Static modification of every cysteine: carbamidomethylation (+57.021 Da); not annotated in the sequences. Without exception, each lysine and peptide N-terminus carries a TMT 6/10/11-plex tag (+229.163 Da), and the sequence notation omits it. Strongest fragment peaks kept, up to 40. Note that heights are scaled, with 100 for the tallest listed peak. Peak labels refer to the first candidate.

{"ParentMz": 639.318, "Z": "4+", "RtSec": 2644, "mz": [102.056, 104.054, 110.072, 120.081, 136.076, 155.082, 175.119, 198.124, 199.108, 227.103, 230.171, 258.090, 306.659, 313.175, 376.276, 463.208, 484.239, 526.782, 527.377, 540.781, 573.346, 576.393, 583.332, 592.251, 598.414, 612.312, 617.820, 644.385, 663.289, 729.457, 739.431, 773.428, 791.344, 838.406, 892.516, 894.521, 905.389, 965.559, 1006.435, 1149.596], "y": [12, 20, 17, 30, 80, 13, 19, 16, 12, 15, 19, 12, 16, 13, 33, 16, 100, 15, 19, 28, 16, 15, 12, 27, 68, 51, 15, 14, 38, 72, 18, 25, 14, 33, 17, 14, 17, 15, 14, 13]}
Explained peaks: 102.056 imm. E, 120.081 imm. F, 175.119 y1+, 230.171 intact tag, 306.659 y6++, 573.346 b3+, 612.312 y6+, 644.385 b4+, 773.428 b5+, 838.406 y8+, 1149.596 y11+
First choice: TLEAEFNNPCPLTPEPGEGPR [probable, 90%]
Modified residues: only the fixed ones
Molecular formula: C108[13C]4H173N28[15N]O37S
Theoretical neutral mass: 2553.2372 Da
Explained intensity: 24%
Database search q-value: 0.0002
Precursor neutral mass: 2553.243 Da

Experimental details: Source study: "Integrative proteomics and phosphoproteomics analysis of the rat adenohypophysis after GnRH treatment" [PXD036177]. The biological source of the sample is Rattus norvegicus. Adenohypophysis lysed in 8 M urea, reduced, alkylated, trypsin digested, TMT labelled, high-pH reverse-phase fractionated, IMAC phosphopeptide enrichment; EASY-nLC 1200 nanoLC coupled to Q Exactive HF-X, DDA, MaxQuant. The digest was prepared with trypsin. For these spectra the fragmentation method was HCD.